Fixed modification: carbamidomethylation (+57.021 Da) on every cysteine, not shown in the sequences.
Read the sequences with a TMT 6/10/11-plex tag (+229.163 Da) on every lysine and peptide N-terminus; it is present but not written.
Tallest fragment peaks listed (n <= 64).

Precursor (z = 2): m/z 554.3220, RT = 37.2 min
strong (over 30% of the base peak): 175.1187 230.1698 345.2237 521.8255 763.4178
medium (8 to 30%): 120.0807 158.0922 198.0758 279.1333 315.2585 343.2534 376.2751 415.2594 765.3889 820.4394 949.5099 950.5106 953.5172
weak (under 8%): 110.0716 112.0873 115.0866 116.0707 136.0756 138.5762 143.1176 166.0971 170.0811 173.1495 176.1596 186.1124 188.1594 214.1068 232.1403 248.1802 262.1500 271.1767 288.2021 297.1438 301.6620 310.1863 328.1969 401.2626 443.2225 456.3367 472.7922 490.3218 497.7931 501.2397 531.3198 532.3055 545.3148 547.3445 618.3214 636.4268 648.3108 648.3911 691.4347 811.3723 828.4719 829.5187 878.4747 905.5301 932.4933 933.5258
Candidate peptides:
1. LFGTDGLR (99%)
Modified residues: only the fixed ones
Share of listed intensity explained: 58%
Measured neutral mass: 1106.629 Da
Stretches of unproven order: none
Ions assigned:
immonium R-NH3: 112.0873
immonium F: 120.0807
y1-NH3: 158.0922
y1: 175.1187
cleaved tag: 230.1698
y2-NH3: 271.1767
y2: 288.2021
a1: 315.2585
y3-NH3: 328.1969
b1: 343.2534
y3: 345.2237
y4-NH3: 443.2225
b2: 490.3218
parent-H2O++: 545.3148
b3: 547.3445
y6: 618.3214
b4: 648.3911
b5: 763.4178
y7: 765.3889
b6: 820.4394
a7: 905.5301
b7: 933.5258

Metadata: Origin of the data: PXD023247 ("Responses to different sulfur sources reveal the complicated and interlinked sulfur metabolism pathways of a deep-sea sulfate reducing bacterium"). organism=Oceanidesulfovibrio marinus. Sample conditions: run type: fraction series; strain: CS1; material: cells. Proteolytic enzyme: trypsin. Recorded with HCD fragmentation (instrument: Q Exactive Plus).